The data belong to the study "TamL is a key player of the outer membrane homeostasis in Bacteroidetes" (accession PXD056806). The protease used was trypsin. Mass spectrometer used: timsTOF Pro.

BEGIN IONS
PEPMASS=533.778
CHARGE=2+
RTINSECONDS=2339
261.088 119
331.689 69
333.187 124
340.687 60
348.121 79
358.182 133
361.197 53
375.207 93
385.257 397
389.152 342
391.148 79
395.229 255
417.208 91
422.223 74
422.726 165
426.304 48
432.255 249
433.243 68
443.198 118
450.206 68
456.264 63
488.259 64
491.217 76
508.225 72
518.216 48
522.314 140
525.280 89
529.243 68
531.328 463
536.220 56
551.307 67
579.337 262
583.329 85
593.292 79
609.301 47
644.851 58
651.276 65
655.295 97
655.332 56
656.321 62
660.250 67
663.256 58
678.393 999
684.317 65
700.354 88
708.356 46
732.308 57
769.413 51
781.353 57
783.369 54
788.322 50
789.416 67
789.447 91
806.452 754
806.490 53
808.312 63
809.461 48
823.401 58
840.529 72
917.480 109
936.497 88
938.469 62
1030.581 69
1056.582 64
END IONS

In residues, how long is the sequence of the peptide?
9 residues long.

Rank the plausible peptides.
MEQFVVSAR
Confidence in the match: 90%

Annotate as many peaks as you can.
y3 +SAR: 333.19
y4 +V: 432.26
y5 +V: 531.33
y6 +F: 678.39
y7 +Q: 806.45
b2 +ME: 261.09
b3 +Q: 389.15
b4 +F: 536.22
y7-NH3: 789.42
y8-H2O: 917.48
b4-H2O: 518.22
a4: 508.23
internal-FVVS: 433.24

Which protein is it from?
DNA polymerase III subunit gamma/tau (dnaX, A0A1M5UIV5), residues 1 to 9.

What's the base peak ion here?
The annotation at m/z 678.393 is y6, which stands for the last 6 residues (FVVSAR), charge 1+.